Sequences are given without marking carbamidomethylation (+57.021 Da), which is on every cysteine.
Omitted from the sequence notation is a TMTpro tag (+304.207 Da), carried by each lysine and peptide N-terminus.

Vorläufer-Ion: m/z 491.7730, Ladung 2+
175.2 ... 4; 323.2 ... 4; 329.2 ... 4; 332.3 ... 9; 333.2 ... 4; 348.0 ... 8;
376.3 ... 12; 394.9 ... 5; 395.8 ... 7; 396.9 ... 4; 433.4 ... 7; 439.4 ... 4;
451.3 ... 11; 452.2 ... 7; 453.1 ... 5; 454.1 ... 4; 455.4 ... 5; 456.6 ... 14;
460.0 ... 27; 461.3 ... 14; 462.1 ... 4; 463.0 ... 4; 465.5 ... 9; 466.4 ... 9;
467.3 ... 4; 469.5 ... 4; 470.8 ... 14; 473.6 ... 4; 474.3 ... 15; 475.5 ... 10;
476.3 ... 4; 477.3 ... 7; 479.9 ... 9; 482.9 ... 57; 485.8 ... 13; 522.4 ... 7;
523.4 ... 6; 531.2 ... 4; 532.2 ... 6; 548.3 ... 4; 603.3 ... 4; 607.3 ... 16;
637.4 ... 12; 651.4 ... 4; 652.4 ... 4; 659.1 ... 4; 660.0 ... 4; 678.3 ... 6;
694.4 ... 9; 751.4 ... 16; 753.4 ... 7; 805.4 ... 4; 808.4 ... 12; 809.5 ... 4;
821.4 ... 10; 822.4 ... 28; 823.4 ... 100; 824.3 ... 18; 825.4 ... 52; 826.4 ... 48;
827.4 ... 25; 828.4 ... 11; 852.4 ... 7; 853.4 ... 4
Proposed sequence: AGGFGGGR
Est. probability: 0.98
Formula: C36[13C]7H68N12[15N]2O12
Explained intensity: 20%
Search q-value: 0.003
Neutral mass: 981.531 Da
Peak assignments:
175.2 ... 4 = y1; 323.2 ... 4 = unassigned; 329.2 ... 4 = y4-NH3; 332.3 ... 9 = unassigned; 333.2 ... 4 = unassigned; 348.0 ... 8 = unassigned;
376.3 ... 12 = b1; 394.9 ... 5 = unassigned; 395.8 ... 7 = unassigned; 396.9 ... 4 = unassigned; 433.4 ... 7 = b2; 439.4 ... 4 = unassigned;
451.3 ... 11 = unassigned; 452.2 ... 7 = unassigned; 453.1 ... 5 = unassigned; 454.1 ... 4 = unassigned; 455.4 ... 5 = unassigned; 456.6 ... 14 = unassigned;
460.0 ... 27 = unassigned; 461.3 ... 14 = unassigned; 462.1 ... 4 = unassigned; 463.0 ... 4 = unassigned; 465.5 ... 9 = unassigned; 466.4 ... 9 = unassigned;
467.3 ... 4 = unassigned; 469.5 ... 4 = unassigned; 470.8 ... 14 = unassigned; 473.6 ... 4 = unassigned; 474.3 ... 15 = unassigned; 475.5 ... 10 = unassigned;
476.3 ... 4 = unassigned; 477.3 ... 7 = unassigned; 479.9 ... 9 = unassigned; 482.9 ... 57 = parent-H2O++; 485.8 ... 13 = unassigned; 522.4 ... 7 = unassigned;
523.4 ... 6 = unassigned; 531.2 ... 4 = unassigned; 532.2 ... 6 = unassigned; 548.3 ... 4 = unassigned; 603.3 ... 4 = unassigned; 607.3 ... 16 = y7;
637.4 ... 12 = b4; 651.4 ... 4 = unassigned; 652.4 ... 4 = unassigned; 659.1 ... 4 = unassigned; 660.0 ... 4 = unassigned; 678.3 ... 6 = unassigned;
694.4 ... 9 = b5; 751.4 ... 16 = b6; 753.4 ... 7 = unassigned; 805.4 ... 4 = unassigned; 808.4 ... 12 = b7; 809.5 ... 4 = b7 M+1;
821.4 ... 10 = unassigned; 822.4 ... 28 = unassigned; 823.4 ... 100 = unassigned; 824.3 ... 18 = unassigned; 825.4 ... 52 = unassigned; 826.4 ... 48 = unassigned;
827.4 ... 25 = unassigned; 828.4 ... 11 = unassigned; 852.4 ... 7 = unassigned; 853.4 ... 4 = unassigned

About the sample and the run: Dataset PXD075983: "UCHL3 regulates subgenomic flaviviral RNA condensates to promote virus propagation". Sample source (organism): Homo sapiens. The study asks which host proteins associate with Zika virus subgenomic flaviviral RNA (sfRNA) during infection. HEK293 cells expressing a BoxB-tagged sfRNA or a control RNA motif together with the BASU biotin ligase were infected with Zika virus or mock-infected, and biotinylated proteins were captured on streptavidin and quantified by isobaric-labelled LC-MS/MS. Sample details: strain: HEK293; material: streptavidin pulldown of cell lysate; extract: biotinylated proteins (BASU proximity labelling, streptavidin enrichment); mixed conditions: ZIKV sfRNA-BoxB or control RNA motif, Zika virus or mock infection. The proteins were cleaved with trypsin. Instrument = Q Exactive HF; fragmentation = CID. Expect fragment mass errors of up to 0.5 m/z.